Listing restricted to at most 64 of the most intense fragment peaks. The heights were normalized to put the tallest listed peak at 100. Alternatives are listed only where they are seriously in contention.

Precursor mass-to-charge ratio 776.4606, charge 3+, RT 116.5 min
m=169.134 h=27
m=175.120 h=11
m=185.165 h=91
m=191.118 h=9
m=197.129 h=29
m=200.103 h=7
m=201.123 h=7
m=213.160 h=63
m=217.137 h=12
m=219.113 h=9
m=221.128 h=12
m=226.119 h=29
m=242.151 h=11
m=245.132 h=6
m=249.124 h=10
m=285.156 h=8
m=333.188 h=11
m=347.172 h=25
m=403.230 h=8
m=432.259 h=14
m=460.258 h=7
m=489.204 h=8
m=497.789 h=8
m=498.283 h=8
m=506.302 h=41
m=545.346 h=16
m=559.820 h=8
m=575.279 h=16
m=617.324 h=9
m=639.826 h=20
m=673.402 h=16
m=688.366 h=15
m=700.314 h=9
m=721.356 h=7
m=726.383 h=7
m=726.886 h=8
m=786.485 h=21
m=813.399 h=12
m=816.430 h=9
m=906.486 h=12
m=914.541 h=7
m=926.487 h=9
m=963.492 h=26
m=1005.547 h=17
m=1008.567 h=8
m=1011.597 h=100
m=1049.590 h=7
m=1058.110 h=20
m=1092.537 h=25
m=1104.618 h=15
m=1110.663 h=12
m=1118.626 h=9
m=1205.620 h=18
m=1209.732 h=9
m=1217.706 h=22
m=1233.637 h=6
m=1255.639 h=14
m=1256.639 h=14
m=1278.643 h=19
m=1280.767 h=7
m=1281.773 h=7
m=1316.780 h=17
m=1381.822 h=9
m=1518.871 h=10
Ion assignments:
169.134 → internal-VP-CO
175.120 → y1
185.165 → a2
197.129 → internal-VP
213.160 → b2
226.119 → internal-PQ
242.151 → internal-QL
285.156 → internal-GNL
333.188 → y3
432.259 → y4
497.789 → y9-NH3++
506.302 → y9++
545.346 → y5
559.820 → b11++
673.402 → y6
786.485 → y7
914.541 → y8
1008.567 → y19++
1011.597 → y9
1049.590 → y20-NH3++
1058.110 → y20++
1110.663 → y10
1118.626 → b11
1209.732 → y11
1217.706 → b12
1280.767 → y12
1281.773 → y12 isotope
1316.780 → b13
1381.822 → y13
1518.871 → y14
What it could be:
  LVVNGNLVHTAVVPQLQLVASR (99%)
Modifications: none
Chemical formula: C104H179N31O29
Precursor error: +4.9 ppm
Share of listed intensity explained: 61%
Bonds covered: 15 of 21
Residues whose order the peaks leave open: L1-V2, N4-V8, A20-S21

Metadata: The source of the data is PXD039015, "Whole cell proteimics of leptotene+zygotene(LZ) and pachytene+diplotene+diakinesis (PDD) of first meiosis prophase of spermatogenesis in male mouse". Source organism: Mus musculus. The digesting enzyme was trypsin. Spectra were recorded on Q Exactive Plus using HCD fragmentation.